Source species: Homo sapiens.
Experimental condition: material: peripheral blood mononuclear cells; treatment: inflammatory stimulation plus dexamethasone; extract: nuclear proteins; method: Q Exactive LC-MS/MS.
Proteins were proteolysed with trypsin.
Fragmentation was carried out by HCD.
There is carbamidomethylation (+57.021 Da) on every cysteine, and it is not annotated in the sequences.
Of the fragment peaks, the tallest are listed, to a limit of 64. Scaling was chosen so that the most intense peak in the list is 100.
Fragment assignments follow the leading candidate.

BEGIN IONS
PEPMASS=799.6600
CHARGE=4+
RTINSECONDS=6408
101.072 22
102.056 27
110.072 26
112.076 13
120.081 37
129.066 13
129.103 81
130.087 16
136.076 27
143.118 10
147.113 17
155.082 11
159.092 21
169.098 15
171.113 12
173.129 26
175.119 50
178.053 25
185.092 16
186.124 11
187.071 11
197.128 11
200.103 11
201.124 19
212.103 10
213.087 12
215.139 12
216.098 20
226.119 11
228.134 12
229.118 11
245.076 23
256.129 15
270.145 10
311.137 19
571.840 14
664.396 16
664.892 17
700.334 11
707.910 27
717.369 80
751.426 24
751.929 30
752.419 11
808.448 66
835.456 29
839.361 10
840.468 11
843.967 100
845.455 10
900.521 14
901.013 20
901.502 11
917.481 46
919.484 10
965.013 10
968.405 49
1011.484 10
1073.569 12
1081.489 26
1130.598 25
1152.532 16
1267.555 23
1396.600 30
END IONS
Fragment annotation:
m/z 175.119: y1 +R
m/z 571.840: y10^2
m/z 664.396: y12^2 +GK
m/z 707.910: y13^2 +S
m/z 751.426: y14^2 +S
m/z 808.448: y15^2 +N
m/z 843.967: y16^2 +A
m/z 900.521: y17^2 +I
m/z 311.137: b3 +(-17.03)-QAQ
m/z 839.361: b7
m/z 968.405: b8 +E
m/z 1081.489: b9 +L
m/z 1152.532: b10 +A
m/z 1267.555: b11 +D
m/z 1396.600: b12 +E
m/z 835.456: y16-NH3^2
m/z 155.082: a2
m/z 101.072: Q immonium
m/z 102.056: E immonium
m/z 664.892: y12^2 isotope
m/z 751.929: y14^2 isotope
Peptide matches:
- (-17.03)-QAQQERDELADEIANSSGKGALALEEKRR	90%
Mods: cyclisation to pyroglutamate on the N-terminus
Precursor mass error: +6.0 ppm
Intensity explained: 43%
From protein: Myosin-9 (MYH9, P35579)
Organism: Homo sapiens
Measured neutral mass: 3194.611 Da